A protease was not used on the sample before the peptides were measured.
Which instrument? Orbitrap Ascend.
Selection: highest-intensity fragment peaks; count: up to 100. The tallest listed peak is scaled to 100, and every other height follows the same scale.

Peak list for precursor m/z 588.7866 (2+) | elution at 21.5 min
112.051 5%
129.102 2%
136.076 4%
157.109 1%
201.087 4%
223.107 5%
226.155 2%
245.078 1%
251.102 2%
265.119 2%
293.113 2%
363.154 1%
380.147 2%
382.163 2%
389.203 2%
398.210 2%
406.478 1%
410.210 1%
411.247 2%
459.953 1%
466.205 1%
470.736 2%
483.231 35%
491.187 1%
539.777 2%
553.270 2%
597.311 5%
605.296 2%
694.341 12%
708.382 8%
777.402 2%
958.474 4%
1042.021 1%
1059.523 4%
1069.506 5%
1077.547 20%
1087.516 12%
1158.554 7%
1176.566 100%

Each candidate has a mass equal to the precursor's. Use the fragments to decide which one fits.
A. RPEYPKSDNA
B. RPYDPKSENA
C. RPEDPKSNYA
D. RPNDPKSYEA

D
Count the b and y ions that match: 1 for A, 1 for B, 1 for C and 7 for D.

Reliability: almost certain
Assigned peaks: [(382.163, "y3"), (694.341, "y6"), (483.231, "b4"), (708.382, "b6"), (398.210, "b7++"), (958.474, "b8"), (1087.516, "b9"), (201.087, "y2-H2O"), (466.205, "b4-NH3"), (777.402, "b7-H2O"), (389.203, "b7-H2O++"), (470.736, "b8-H2O++"), (1069.506, "b9-H2O"), (1059.523, "a9"), (1176.566, "precursor"), (380.147, "SYE internal"), (605.296, "PKSYE internal"), (136.076, "immonium Y")]